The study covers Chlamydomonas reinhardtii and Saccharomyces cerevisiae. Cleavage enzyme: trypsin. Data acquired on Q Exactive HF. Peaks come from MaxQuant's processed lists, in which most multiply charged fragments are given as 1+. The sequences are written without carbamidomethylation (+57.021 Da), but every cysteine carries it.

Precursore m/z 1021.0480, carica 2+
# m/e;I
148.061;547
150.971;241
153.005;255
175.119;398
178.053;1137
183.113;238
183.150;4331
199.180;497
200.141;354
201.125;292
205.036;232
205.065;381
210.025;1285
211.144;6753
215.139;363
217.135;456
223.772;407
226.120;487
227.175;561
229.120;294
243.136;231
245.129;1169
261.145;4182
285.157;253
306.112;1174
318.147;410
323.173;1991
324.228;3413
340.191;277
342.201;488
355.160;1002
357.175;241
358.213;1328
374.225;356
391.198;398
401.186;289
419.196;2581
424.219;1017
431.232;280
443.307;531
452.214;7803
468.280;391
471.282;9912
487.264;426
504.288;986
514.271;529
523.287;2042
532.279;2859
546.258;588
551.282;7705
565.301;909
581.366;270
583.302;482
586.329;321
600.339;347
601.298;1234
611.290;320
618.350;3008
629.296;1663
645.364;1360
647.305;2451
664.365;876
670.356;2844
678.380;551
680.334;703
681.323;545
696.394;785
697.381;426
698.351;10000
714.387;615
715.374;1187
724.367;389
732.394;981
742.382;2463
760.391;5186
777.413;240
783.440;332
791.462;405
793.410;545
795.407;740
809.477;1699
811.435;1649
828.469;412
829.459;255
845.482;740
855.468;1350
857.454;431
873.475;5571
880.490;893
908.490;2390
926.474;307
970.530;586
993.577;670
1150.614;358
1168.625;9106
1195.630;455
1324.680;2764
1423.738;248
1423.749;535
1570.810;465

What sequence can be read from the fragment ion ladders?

Neutral mass 2040.081 Da (precursor m/z 1021.0480, 2+).

y series from the C-terminal end, starting value H2O + H+ (19.018):
y1 148.061: +129.043 = E
y2 261.145: +113.084 = L/I
y3 374.225: +113.080 = L/I
y4 471.282: +97.057 = P
y5 618.350: +147.068 = F
y(n) 1168.625: +550.275 = residues left unassigned
Remaining mass between the last y ion and MH+: 872.46 = residues left unassigned

The b-ion series, read from the N-terminus, with a start of 1.007 (one proton):
b2 215.139: +214.132 = tentatively L/I + T, order unknown
b4 419.196: +204.057 = tentatively G + M(+15.99), order unknown
b5 532.279: +113.083 = L/I
b6 645.364: +113.085 = L/I
b7 760.391: +115.027 = D
b8 873.475: +113.084 = L/I
b9 970.530: +97.055 = P
b11 1195.630: +225.100 = tentatively P + Q, order unknown
b12 1324.680: +129.050 = E
b13 1423.749: +99.069 = V
b14 1570.810: +147.061 = F

These steps get as far as [214.132 Da][204.057 Da]LLDLP[225.100 Da]EVFPLLE, leaving the gaps open. Each L may be isoleucine.

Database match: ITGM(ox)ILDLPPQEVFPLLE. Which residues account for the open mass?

Gap 214.132 -> IT (214.132)
Gap 204.057 -> GM(ox) (204.057)
Gap 225.100 -> PQ (225.111)
Its calculated mass is 2040.085 Da, and the precursor gives 2040.081.

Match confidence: 99%
Peak assignments:
y1+	148.06
y2+	261.15
y3+	374.23
y4+	471.28
y5+	618.35
y10+	1168.63
b2+	215.14
b4+	419.20
b5+	532.28
b6+	645.36
b7+	760.39
b8+	873.48
b9+	970.53
b11+	1195.63
b12+	1324.68
b13+	1423.75
b14+	1570.81
y2-H2O+	243.14
y5-H2O+	600.34
y10-H2O+	1150.61
b4-H2O+	401.19
b5-CH4SO+	468.28
b5-H2O+	514.27
b6-CH4SO+	581.37
b7-CH4SO+	696.39
b7-H2O+	742.38
b8-CH4SO+	809.48
b8-H2O+	855.47
a4+	391.20
a5+	504.29
a7+	732.39
a8+	845.48
internal TGM(ox)	306.11
internal GM(ox)I	318.15
internal PPQ	323.17
internal PLL	324.23
internal ILD	342.20
internal PQE	355.16
internal QEV	357.18
internal FPL	358.21
internal GM(ox)IL	431.23
internal PPQE	452.21
internal PPQEV	551.28
internal PQEVF	601.30
internal PPQEVF	698.35